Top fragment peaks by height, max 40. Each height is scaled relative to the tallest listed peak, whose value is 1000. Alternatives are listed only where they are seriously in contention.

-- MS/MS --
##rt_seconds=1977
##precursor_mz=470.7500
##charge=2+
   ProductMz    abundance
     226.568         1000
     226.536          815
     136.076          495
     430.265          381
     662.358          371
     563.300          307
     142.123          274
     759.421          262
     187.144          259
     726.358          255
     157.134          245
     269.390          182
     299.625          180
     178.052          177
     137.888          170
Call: ITYALM[Oxidation]GR
Est. probability: 0.90
Molecular formula: C41H69N11O12S | Error: +0.7 ppm | Bond coverage: 2 of 7 | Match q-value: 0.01 | Protein match: Glucose-6-phosphate isomerase (pgi, A0A1M7T726) | Protein positions: 427-434 | Neutral mass: 939.485 Da
Marked peaks: imm(Y) 136.076 | a2 187.144 | y5 563.300 | y6-CH4SO 662.358 | y6 726.358

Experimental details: Material from Fervidobacterium gondwanense DSM 13020 was analysed. Conditions of this sample: strain: DSM 13020; genome: CP126501. The peptides result from digestion with trypsin. Mass spectrometer used: Orbitrap Exploris 480.